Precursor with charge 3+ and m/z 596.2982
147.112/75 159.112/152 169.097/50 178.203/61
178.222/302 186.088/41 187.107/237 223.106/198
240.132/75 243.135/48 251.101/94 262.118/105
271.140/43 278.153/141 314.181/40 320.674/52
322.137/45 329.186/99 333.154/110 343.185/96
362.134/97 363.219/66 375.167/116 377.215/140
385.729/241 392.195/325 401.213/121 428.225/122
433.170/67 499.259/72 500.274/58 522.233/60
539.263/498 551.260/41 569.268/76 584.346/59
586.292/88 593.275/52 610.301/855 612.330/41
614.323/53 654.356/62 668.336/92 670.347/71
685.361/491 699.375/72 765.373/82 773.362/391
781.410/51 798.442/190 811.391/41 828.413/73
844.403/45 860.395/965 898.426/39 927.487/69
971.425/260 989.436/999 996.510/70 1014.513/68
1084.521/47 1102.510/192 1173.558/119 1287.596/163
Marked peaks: y1 (147.11), a2 (159.11), b2-H2O (169.10), internal NA (186.09), b2 (187.11), internal SY-CO (223.11), b3-H2O (240.13), internal LE (243.14), internal SY (251.10), internal FN (262.12), y2 (278.15), internal AK[+114.0429] (314.18), internal SYA (322.14), internal AFN (333.15), b6++ (343.19), y3-NH3 (375.17), y3 (392.20), internal SAK[+114.0429] (401.21), internal AK[+114.0429]N (428.23), internal AK[+114.0429]NA (499.26), y4-NH3 (522.23), y4 (539.26), y5-NH3 (593.28), y5 (610.30), b5 (614.32), b6-NH3 (668.34), b6 (685.36), y12++ (765.37), y6 (773.36), b7-NH3 (781.41), b7 (798.44), y14++ (844.40), y7 (860.40), b8 (927.49), y8-H2O (971.43), y8 (989.44), b9-H2O (996.51), b9 (1014.51), y9-H2O (1084.52), y9 (1102.51), y10 (1173.56), y11 (1287.60)
Assignment: VSAK[+114.0429]NALESYAFNMK (confident, 99%)
Matched intensity: 81% | Bonds covered: 14 of 14 | Protein's organism: Homo sapiens

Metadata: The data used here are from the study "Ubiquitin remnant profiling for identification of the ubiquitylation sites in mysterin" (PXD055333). The sample was sourced from Homo sapiens. Recorded for this sample: strain: HEK293T; material: cells; genotype: mysterin RING finger and ATPase mutant (H4014N/K2426A/K2775A) overexpression; extract: K-ε-GG ubiquitin remnant peptide enrichment. The digest was prepared with trypsin. Mass spectrometer: Orbitrap Fusion Lumos. Fragmentation method: HCD.